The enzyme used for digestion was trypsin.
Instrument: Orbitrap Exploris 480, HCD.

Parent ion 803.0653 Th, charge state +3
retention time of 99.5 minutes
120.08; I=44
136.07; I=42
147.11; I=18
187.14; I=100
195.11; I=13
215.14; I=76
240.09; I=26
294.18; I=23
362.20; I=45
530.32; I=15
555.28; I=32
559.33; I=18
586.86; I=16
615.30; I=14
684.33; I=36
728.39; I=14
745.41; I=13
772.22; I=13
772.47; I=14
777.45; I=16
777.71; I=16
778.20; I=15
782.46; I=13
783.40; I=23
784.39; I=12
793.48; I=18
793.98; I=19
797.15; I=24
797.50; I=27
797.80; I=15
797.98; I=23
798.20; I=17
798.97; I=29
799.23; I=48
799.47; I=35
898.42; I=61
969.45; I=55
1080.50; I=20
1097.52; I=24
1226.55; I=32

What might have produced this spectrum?
TLFVGNLSYSVEQADVENFFK - 99%

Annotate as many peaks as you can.
147.11  y(1) +K
294.18  y(2) +F
555.28  y(4) +NF
684.33  y(5) +E
783.40  y(6) +V
898.42  y(7) +D
969.45  y(8) +A
1097.52  y(9) +Q
1226.55  y(10) +E
215.14  b(2) +TL
362.20  b(3) +F
745.41  b(7)
1080.50  y(9)-NH3
615.30  b(6)-NH3
728.39  b(7)-NH3
187.14  a(2)
120.08  imm. F
136.07  imm. Y